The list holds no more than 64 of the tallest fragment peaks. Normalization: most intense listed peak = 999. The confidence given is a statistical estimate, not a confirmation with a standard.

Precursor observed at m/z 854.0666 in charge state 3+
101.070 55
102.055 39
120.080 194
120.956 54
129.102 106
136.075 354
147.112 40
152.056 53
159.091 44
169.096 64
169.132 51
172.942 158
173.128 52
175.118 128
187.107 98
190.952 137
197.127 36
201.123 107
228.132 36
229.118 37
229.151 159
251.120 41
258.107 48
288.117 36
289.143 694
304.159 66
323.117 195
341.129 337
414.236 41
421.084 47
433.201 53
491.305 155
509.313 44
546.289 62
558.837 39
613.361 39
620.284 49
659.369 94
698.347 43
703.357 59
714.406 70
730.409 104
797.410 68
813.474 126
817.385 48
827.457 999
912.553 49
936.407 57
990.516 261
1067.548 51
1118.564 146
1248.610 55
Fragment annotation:
| m/z | ion |
|---|---|
| 175.118 | y1 +R |
| 304.159 | y2 +E |
| 433.201 | y3 +E |
| 546.289 | y4 +L |
| 659.369 | y5 +I |
| 730.409 | y6 +A |
| 827.457 | y7 +P |
| 414.236 | y7++ |
| 990.516 | y8 +Y |
| 1118.564 | y9 +Q |
| 703.357 | y12++ +SAE |
| 251.120 | a2 |
| 169.096 | PA internal |
| 258.107 | EQ internal |
| 288.117 | ESA internal |
| 101.070 | Q immonium |
| 102.055 | E immonium |
| 120.080 | F immonium |
| 136.075 | Y immonium |
Top hit: FMGEAEFTIESAEQYPAILEER (prob. 90%)
Elemental formula: C114H170N26O39S | Monoisotopic mass: 2559.1839 Da | Mass error: -2.3 ppm | Matched intensity: 46% | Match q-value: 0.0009 | Source protein: Glycine--tRNA ligase beta subunit (glyS, Q9KVW8) | Order not shown by the fragments: F1-E10, S11-E13

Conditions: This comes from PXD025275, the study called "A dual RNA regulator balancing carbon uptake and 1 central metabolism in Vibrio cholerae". The sample analysed here came from Vibrio cholerae O1 biovar El Tor str. N16961. Sample conditions: material: cell lysate immunoprecipitate; genotype: wild type with empty vector control; treatment: anti-FLAG pull-down; medium: LB; time: mid-log phase. Enzyme used for proteolysis: trypsin. For these measurements the instrument was Q Exactive Plus and fragmentation was done by HCD.